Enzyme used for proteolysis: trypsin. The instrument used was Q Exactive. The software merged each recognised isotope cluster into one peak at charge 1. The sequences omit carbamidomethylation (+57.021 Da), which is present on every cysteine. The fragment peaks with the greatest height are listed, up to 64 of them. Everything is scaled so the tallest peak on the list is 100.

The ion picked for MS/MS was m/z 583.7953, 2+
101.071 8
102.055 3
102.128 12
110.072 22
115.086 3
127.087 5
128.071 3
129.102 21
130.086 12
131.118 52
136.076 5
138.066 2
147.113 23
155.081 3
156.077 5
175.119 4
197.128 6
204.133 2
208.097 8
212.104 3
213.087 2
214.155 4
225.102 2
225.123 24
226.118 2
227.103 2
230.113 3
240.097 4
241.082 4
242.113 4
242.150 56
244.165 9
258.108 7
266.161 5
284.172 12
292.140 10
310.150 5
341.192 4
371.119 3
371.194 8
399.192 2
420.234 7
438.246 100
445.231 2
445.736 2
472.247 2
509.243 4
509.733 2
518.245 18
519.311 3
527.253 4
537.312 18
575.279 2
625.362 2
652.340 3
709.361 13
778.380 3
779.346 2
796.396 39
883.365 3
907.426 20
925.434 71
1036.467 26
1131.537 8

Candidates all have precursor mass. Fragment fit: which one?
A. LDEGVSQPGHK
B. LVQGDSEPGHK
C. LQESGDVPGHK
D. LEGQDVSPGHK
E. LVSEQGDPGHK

Answer: C

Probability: 99%
Marked peaks: 101.071 (immonium Q) | 102.055 (immonium E) | 110.072 (immonium H) | 127.087 (int(PG-CO)) | 129.102 (y1-H2O) | 130.086 (y1-NH3) | 147.113 (y1) | 155.081 (int(PG)) | 197.128 (int(VP)) | 214.155 (a2) | 225.123 (b2-NH3) | 230.113 (int(QE-CO)) | 240.097 (int(QE-H2O)) | 242.150 (b2) | 258.108 (int(QE)) | 266.161 (y2-H2O) | 284.172 (y2) | 292.140 (int(PGH)) | 341.192 (y3) | 371.194 (b3) | 420.234 (y4-H2O) | 438.246 (y4) | 518.245 (y10-H2O++) | 527.253 (y10++) | 537.312 (y5) | 575.279 (prec-NH3++) | 652.340 (y6) | 709.361 (y7) | 778.380 (y8-H2O) | 796.396 (y8) | 907.426 (y9-H2O) | 925.434 (y9) | 1036.467 (y10-NH3)